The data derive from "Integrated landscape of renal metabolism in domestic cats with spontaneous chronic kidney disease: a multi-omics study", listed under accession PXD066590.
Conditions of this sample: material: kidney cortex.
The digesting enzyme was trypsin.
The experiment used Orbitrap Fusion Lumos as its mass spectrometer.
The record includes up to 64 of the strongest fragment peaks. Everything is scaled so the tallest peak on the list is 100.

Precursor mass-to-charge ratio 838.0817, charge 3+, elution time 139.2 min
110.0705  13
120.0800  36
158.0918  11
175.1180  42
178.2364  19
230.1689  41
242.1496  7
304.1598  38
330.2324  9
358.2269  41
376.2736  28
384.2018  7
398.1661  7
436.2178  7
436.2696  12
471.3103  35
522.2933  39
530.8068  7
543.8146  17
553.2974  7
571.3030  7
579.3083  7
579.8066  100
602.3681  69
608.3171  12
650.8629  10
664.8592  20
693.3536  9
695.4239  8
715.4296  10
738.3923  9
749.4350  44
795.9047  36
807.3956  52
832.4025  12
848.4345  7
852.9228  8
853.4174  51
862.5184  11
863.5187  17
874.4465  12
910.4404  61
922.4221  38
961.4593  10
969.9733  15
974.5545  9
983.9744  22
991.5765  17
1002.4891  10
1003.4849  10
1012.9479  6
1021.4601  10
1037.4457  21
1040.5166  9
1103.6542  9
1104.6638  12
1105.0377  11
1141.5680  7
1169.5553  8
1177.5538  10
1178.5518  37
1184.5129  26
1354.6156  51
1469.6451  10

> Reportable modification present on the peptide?
Yes, it carries a TMT 6/10/11-plex tag on the N-terminus.

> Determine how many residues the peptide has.
The peptide is 19 residues long.

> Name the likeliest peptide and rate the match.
{"[+229.1629]-QLPFRGDDGIFDDNFIEER": "very strong, 99%"}

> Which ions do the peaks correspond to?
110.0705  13 unknown
120.0800  36 immonium F
158.0918  11 y1-NH3
175.1180  42 y1
178.2364  19 unknown
230.1689  41 tag ion
242.1496  7 unknown
304.1598  38 y2
330.2324  9 a1
358.2269  41 b1
376.2736  28 unknown
384.2018  7 unknown
398.1661  7 unknown
436.2178  7 unknown
436.2696  12 b5²⁺
471.3103  35 b2
522.2933  39 b7²⁺
530.8068  7 unknown
543.8146  17 unknown
553.2974  7 unknown
571.3030  7 unknown
579.3083  7 unknown
579.8066  100 b8²⁺
602.3681  69 unknown
608.3171  12 b9²⁺
650.8629  10 unknown
664.8592  20 b10²⁺
693.3536  9 y5
695.4239  8 unknown
715.4296  10 b4
738.3923  9 b11²⁺
749.4350  44 unknown
795.9047  36 b12²⁺
807.3956  52 y6
832.4025  12 precursor-NH3³⁺
848.4345  7 unknown
852.9228  8 unknown
853.4174  51 b13²⁺
862.5184  11 unknown
863.5187  17 unknown
874.4465  12 unknown
910.4404  61 b14²⁺
922.4221  38 y7
961.4593  10 unknown
969.9733  15 unknown
974.5545  9 unknown
983.9744  22 b15²⁺
991.5765  17 unknown
1002.4891  10 unknown
1003.4849  10 unknown
1012.9479  6 y17-NH3²⁺
1021.4601  10 y17²⁺
1037.4457  21 y8
1040.5166  9 b16²⁺
1103.6542  9 unknown
1104.6638  12 unknown
1105.0377  11 b17²⁺
1141.5680  7 b8-NH3
1169.5553  8 b18²⁺
1177.5538  10 unknown
1178.5518  37 unknown
1184.5129  26 y9
1354.6156  51 y11
1469.6451  10 y12

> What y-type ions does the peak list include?
y1, y2, y5, y6, y7, y8, y9, y11, y12 and y17.

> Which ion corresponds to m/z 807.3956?
Identity of m/z 807.3956: y6 - the last 6 residues (NFIEER), charge 1+.